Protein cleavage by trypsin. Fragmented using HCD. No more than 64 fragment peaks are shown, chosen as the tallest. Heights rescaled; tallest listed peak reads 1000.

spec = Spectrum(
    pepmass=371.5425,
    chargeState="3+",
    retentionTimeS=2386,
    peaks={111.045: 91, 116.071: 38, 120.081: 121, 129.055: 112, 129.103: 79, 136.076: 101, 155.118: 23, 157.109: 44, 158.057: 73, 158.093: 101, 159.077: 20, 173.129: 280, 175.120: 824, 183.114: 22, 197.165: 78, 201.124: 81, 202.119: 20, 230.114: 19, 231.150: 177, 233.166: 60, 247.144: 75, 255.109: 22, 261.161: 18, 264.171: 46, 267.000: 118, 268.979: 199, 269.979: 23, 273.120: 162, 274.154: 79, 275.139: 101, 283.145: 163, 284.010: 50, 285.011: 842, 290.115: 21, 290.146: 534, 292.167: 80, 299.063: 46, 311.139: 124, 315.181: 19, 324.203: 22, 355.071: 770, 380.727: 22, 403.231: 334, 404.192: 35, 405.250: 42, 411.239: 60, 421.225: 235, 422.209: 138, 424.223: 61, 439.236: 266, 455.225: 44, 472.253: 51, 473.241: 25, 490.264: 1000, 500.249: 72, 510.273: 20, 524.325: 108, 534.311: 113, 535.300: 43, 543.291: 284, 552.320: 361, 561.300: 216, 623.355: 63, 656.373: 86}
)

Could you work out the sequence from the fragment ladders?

The precursor, m/z 371.5425 with charge state 3+, has neutral mass 1111.606 Da.

y series, C-terminal residue first, counted from water plus a proton (19.018):
y1 175.120: +156.102 = R
y2 290.146: +115.026 = D
y3 403.231: +113.085 = L/I
y4 490.264: +87.033 = S
y5 561.300: +71.036 = A
Interval from the last y ion to the full peptide (MH+): 551.31 = an open gap

b ladder, starting at 1.007 for a proton, read from the N-terminus:
b2 292.167: +291.160 = a gap that fits K + Y (order open)
b3 439.236: +147.069 = F
b4 552.320: +113.084 = L/I
b5 623.355: +71.035 = A

These singly charged ions give only part of the sequence: [291.160 Da]FLASLDR. Read L as L or I.

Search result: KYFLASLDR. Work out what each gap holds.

291.160: KY, 291.158 by calculation
Total: 1111.603 Da calculated, 1111.606 Da from the precursor.

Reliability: firm
Interpreted peaks:
- y1 +R, 175.12
- y2 +D, 290.15
- y3 +L, 403.23
- y3^2, 202.12
- y4 +S, 490.26
- y5 +A, 561.30
- b2 +KY, 292.17
- b3 +F, 439.24
- b4 +L, 552.32
- b5 +A, 623.36
- y1-18, 157.11
- y1-17, 158.09
- y2-17, 273.12
- y4-18, 472.25
- y4-17, 473.24
- y5-18, 543.29
- y6-18, 656.37
- b2-18, 274.15
- b2-17, 275.14
- b3-18, 421.23
- b3-17, 422.21
- b4-18, 534.31
- a2, 264.17
- a3, 411.24
- a4, 524.33
- int(AS), 159.08
- int(SL-28), 173.13
- int(SL-18), 183.11
- int(SL), 201.12
- int(FL-28), 233.17
- int(FL), 261.16
- int(YF-28), 283.15
- int(YF), 311.14
- int(YFL), 424.22
- imm F, 120.08
- imm Y, 136.08